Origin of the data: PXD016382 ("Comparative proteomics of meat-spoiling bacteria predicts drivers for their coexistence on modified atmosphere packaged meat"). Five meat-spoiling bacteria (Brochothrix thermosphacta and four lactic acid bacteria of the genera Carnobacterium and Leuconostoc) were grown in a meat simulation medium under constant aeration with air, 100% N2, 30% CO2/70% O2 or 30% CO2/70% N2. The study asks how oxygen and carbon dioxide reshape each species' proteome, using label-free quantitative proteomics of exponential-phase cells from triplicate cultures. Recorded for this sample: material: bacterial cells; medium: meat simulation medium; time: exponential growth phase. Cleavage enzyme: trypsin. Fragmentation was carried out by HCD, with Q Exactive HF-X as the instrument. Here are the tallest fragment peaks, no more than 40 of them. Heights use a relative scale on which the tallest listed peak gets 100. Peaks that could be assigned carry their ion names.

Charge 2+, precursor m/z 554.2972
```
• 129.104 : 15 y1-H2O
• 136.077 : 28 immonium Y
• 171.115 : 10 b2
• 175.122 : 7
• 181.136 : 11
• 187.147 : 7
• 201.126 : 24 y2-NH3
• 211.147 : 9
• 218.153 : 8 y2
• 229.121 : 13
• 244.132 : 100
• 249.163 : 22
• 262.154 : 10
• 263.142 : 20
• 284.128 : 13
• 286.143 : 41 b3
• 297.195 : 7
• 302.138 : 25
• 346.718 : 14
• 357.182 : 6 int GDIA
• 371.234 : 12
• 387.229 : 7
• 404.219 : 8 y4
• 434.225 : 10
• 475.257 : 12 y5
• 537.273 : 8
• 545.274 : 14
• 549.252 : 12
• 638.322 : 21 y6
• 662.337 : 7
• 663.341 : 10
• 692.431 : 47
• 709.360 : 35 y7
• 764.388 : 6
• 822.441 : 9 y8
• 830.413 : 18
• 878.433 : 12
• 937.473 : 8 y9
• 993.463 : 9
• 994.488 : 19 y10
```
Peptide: LGDIAYAGEAK
Assignment confidence: confident, 99%
Molecular formula: C49H78N12O17 | Calculated mass: 1106.5608 Da | Intensity explained: 36% | Bonds covered: 8 of 10 | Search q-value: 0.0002 | Order not shown by the fragments: G8-E9, A10-K11